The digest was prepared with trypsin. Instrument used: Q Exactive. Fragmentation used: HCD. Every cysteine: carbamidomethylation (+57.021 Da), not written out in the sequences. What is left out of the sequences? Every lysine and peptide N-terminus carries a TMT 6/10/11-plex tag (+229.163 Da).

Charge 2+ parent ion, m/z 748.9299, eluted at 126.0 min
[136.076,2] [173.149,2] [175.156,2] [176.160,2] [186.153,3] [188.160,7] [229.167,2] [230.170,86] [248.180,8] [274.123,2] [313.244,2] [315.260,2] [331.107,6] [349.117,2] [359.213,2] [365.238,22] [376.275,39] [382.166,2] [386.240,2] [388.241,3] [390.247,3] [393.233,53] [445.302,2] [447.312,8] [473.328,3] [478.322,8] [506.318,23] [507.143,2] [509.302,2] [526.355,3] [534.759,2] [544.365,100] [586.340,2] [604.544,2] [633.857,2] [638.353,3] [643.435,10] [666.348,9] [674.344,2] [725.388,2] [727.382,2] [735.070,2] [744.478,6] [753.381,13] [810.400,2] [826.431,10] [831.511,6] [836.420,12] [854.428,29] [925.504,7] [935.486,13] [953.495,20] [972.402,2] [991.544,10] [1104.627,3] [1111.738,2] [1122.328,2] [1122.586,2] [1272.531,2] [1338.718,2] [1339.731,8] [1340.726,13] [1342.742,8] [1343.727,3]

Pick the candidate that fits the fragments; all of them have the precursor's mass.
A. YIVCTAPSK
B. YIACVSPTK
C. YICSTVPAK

Best fit: C
Matching the b and y ions to the spectrum gives 5 for A, 5 for B and 14 for C.

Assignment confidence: secure, 99%
Peaks accounted for: 376.275: y1+ +K, 447.312: y2+ +A, 544.365: y3+ +P, 643.435: y4+ +V, 744.478: y5+ +T, 831.511: y6+ +S, 991.544: y7+ +C, 1104.627: y8+ +I, 393.233: b1+ +Y, 506.318: b2+ +I, 666.348: b3+ +C, 753.381: b4+ +S, 854.428: b5+ +T, 953.495: b6+ +V, 526.355: y3-H2O+, 836.420: b5-H2O+, 935.486: b6-H2O+, 365.238: a1+, 478.322: a2+, 638.353: a3+, 725.388: a4+, 826.431: a5+, 925.504: a6+, 274.123: int IC, 331.107: int CST-H2O, 349.117: int CST, 136.076: Imm-Y, 230.170: tag ion